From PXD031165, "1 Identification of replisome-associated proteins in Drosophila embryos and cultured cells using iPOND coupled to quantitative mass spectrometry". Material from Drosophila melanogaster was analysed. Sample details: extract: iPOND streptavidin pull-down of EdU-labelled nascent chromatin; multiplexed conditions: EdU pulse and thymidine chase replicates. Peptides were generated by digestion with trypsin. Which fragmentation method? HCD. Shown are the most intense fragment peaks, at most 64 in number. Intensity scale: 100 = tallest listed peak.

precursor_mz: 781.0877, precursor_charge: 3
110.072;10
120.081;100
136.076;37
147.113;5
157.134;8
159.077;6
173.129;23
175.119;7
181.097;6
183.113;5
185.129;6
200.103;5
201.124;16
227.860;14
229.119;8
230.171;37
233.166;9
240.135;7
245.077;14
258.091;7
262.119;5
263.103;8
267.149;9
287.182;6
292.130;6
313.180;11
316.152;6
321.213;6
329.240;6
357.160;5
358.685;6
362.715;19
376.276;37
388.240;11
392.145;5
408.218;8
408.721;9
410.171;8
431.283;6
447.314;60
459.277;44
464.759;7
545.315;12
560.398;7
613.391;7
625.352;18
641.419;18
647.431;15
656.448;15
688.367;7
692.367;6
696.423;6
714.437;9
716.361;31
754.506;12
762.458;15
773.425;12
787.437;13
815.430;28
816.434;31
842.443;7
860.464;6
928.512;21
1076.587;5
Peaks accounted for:
376.276: y1 +K[+229.1629]
447.314: y2 +A
560.398: y3 +I
647.431: y4 +S
762.458: y5 +D
388.240: b2 +[+229.1629]-SA
459.277: b3 +A
716.361: b5 +PC[+57.0215]
815.430: b6 +V
928.512: b7 +L
431.283: a3
688.367: a5
787.437: a6
157.134: internal-IA-CO
173.129: internal-SI-CO
183.113: internal-SI-H2O
185.129: internal-IA
201.124: internal-SI
229.119: internal-LD
240.135: internal-AAP
245.077: internal-DE
258.091: internal-PC[+57.0215]
263.103: internal-FD
316.152: internal-LDS
357.160: internal-PC[+57.0215]V
392.145: internal-FDE
410.171: internal-FFD
120.081: immonium F
230.171: tag ion
Call: [+229.1629]-SAAPC[+57.0215]VLFFDELDSIAK[+229.1629] [high, 99%]
Modifications: a TMT 6/10/11-plex tag on the N-terminus, carbamidomethylation on C5 and a TMT 6/10/11-plex tag on K17
Elemental formula: C101[13C]8H171N21[15N]2O31S
Monoisotopic mass: 2340.2441 Da
Mass error: -1.2 ppm
Matched intensity: 61%
Cleavages seen: 10 of 16
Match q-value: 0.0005
Order taken from the database: S1-A2, P4-C5, F8-L12